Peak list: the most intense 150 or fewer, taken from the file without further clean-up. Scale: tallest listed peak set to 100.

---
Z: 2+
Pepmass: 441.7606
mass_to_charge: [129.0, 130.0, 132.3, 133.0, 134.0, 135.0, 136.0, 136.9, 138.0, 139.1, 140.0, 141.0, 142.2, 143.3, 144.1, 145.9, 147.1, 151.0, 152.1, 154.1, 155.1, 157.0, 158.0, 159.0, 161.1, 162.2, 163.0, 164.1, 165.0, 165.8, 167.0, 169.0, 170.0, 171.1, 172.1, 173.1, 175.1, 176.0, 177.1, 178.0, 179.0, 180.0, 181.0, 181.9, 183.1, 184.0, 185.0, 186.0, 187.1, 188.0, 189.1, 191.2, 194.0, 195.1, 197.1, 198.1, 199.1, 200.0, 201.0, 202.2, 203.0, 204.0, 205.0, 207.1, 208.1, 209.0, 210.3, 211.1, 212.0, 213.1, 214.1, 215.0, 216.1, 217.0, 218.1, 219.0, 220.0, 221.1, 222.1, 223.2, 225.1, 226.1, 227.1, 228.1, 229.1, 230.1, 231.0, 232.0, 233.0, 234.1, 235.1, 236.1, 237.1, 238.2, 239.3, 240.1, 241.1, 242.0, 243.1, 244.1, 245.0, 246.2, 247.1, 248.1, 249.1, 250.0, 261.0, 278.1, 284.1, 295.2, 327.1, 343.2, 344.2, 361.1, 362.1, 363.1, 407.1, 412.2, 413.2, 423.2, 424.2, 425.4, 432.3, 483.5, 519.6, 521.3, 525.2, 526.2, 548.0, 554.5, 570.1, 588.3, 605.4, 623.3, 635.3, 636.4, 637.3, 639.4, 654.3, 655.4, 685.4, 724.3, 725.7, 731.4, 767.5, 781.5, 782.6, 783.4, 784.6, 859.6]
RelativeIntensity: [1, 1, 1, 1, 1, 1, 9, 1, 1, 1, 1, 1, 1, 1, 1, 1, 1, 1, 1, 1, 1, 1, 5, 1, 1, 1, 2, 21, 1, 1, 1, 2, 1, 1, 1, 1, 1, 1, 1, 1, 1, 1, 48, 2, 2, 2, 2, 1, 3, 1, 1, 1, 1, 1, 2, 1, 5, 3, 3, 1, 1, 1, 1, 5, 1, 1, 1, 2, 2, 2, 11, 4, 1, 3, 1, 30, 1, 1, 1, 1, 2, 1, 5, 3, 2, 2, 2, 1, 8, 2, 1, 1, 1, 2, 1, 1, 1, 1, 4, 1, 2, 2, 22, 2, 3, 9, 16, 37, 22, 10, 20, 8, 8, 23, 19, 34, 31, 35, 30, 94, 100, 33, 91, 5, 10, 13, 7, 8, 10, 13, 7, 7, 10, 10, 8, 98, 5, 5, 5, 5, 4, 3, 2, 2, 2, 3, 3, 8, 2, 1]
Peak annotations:
- 163.0: y1-H2O+
- 164.1: y1-NH3+
- 181.0: y1+
- 219.0: a2+
- 247.1: b2+
- 278.1: y2-NH3+
- 295.2: y2+
- 362.1: b3+
- 432.3: prec-H2O++
- 521.3: y4+
- 588.3: b5+
- 636.4: y5+
- 637.3: y5+ iso1
- 685.4: b6-NH3+
- 783.4: y6+
- 784.6: y6+ iso1
Best hit: VFDLLNR(+6)
Match confidence: 95%
Mods: a heavy SILAC label on R7; Formula: C34[13C]6H65N11O11; Monoisotopic mass: 881.5066 Da; Mass error: +0.0 ppm; Explained intensity: 36%; Protein match: Kinesin-like protein KIF2A (KIF2A, O00139); Protein's organism: Homo sapiens; Residues the ladder does not order: none

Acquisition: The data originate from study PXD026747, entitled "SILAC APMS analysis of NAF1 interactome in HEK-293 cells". Sample origin: Homo sapiens. Affinity purification of GFP-tagged H/ACA RNP proteins (NAF1, NHP2, GAR1) from inducible HEK293 cells with SILAC labelling against control cells without the tagged protein. The aim is to map the interactome and the assembly intermediates of box H/ACA RNPs. Recorded for this sample: strain: Flp-In T-REx 293; material: cells; time: 3 h induction. Proteolysis was carried out with trypsin. The experiment used LTQ Orbitrap Elite as its mass spectrometer. Fragments were measured at unit resolution, so match them within 0.5 m/z.